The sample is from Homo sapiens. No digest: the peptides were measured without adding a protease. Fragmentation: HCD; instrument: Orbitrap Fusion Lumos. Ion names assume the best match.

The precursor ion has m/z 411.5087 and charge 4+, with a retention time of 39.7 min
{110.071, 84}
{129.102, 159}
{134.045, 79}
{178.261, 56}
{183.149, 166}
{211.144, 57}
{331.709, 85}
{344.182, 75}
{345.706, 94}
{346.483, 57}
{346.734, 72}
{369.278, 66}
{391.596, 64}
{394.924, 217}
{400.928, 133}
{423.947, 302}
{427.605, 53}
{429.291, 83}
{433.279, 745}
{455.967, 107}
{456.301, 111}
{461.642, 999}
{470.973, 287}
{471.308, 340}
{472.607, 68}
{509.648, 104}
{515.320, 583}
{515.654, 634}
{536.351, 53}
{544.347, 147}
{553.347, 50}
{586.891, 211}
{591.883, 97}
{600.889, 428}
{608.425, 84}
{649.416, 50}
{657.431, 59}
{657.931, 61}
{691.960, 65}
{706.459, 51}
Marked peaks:
553.347: b5
345.706: b6^2
544.347: b9^2
600.889: b10^2
400.928: b10^3
649.416: b11^2
433.279: b11^3
470.973: b12^3
591.883: b10-18^2
110.071: immonium H
471.308: b12^3 13C
Peptide candidates:
  PSRVIHIRKLPIDV - 90%
Modified residues: none
Error: +0.9 ppm
Explained intensity: 34%
Backbone bonds with an ion: 6 of 13
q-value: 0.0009
Species: Homo sapiens
Measured neutral mass: 1642.006 Da
Residues the ladder does not order: P1-I5, I7-K9, D13-V14